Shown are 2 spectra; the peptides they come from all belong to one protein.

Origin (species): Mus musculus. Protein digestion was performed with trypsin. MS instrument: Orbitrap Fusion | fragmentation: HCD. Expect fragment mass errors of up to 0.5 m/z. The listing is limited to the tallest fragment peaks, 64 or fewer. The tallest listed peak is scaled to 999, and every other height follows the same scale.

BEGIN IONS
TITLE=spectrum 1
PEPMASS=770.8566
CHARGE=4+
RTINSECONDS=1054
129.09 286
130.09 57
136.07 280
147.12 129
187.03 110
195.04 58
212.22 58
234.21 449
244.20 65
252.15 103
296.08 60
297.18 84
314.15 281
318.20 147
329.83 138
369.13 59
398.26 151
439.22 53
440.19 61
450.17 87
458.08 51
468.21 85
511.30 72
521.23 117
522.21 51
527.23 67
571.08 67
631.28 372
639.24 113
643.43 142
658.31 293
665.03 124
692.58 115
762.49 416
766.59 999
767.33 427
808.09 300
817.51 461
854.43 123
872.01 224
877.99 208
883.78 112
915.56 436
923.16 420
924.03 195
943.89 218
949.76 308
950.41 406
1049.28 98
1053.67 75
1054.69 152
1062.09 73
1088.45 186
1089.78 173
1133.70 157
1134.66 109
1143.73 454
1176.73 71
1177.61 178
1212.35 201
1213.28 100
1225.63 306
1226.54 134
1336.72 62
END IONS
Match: KGQPGYPSSADYSQSSRAPSAYHHASESK (confidence 99%)
Ions assigned: {"147.12": "y1", "234.21": "y2", "450.17": "y4", "521.23": "y5", "658.31": "y6", "329.83": "y6(2+)", "398.26": "y7(2+)", "808.09": "y15(2+)", "915.56": "y17(2+)", "665.03": "y18(3+)", "1054.69": "y19(2+)", "1089.78": "y20(2+)", "1133.70": "y21(2+)", "1225.63": "y23(2+)", "817.51": "y23(3+)", "923.16": "y26(3+)", "314.15": "b3", "468.21": "b5", "631.28": "b6", "1088.45": "b11", "1062.09": "b21(2+)", "1143.73": "b22(2+)", "1212.35": "b23(2+)", "854.43": "b24(3+)", "877.99": "b25(3+)", "949.76": "b27(3+)", "129.09": "y1-H2O", "296.08": "b3-H2O", "297.18": "b3-NH3", "440.19": "a5", "872.01": "y16(2+) or y24(3+)", "766.59": "precursor-H2O(4+)", "136.07": "immonium Y", "522.21": "y5+i"}

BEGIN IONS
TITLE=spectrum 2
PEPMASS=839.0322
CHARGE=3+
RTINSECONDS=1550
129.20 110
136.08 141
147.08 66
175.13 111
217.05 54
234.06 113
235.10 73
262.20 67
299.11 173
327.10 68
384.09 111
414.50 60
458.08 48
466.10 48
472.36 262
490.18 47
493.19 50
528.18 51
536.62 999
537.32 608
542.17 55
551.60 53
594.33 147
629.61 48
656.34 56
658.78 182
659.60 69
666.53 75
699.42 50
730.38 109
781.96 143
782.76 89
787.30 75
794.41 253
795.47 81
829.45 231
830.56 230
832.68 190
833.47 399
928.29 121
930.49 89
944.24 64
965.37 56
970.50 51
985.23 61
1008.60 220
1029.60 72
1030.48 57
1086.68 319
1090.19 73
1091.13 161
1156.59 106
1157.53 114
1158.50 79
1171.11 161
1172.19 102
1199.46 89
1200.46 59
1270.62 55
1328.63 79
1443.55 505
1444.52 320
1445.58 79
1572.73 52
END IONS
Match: YYGVSSRDAAEEDERMYGSSSR (confidence 99%)
Ions assigned: {"175.13": "y1", "262.20": "y2", "493.19": "y5", "656.34": "y6", "787.30": "y7", "472.36": "y8(2+)", "536.62": "y9(2+)", "594.33": "y10(2+)", "658.78": "y11(2+)", "794.41": "y14(2+)", "730.38": "y20(3+)", "327.10": "b2", "384.09": "b3", "928.29": "b8", "1199.46": "b11", "1328.63": "b12", "1443.55": "b13", "1572.73": "b14", "1171.11": "b21(2+)", "299.11": "a2", "542.17": "a5", "136.08": "immonium Y", "1200.46": "b11+i", "1444.52": "b13+i"}

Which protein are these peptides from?
Protein bassoon (Bsn, O88737).